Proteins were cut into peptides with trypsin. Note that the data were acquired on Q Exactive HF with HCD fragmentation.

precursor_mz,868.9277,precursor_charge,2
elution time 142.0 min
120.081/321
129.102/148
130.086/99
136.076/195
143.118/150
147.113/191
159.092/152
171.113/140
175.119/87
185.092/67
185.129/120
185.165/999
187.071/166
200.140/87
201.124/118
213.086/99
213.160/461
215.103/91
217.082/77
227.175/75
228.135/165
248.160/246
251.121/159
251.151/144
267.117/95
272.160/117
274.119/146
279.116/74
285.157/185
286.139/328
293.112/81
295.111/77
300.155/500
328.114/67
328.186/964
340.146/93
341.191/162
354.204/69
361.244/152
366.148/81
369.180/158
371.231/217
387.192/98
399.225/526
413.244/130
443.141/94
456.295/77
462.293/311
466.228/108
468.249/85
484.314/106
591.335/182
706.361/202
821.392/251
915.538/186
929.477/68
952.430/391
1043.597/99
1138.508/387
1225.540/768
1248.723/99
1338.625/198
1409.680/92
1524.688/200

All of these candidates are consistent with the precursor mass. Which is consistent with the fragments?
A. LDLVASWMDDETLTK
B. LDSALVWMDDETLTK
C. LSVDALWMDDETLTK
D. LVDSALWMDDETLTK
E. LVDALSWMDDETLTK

Answer: E

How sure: almost certain, 99%
Identified fragments: 129.10 y1-H2O | 130.09 y1-NH3 | 147.11 y1 | 159.09 imm. W | 185.13 int. AL | 185.17 a2 | 187.07 int. DA | 201.12 int. LS | 213.16 b2 | 215.10 int. VD | 248.16 y2 | 272.16 int. ALS | 274.12 int. SW | 286.14 int. VDA | 300.16 int. DAL | 328.19 b3 | 361.24 y3 | 371.23 a4 | 399.23 b4 | 462.29 y4 | 591.34 y5 | 706.36 y6 | 821.39 y7 | 952.43 y8 | 1138.51 y9 | 1225.54 y10 | 1338.63 y11 | 1524.69 y13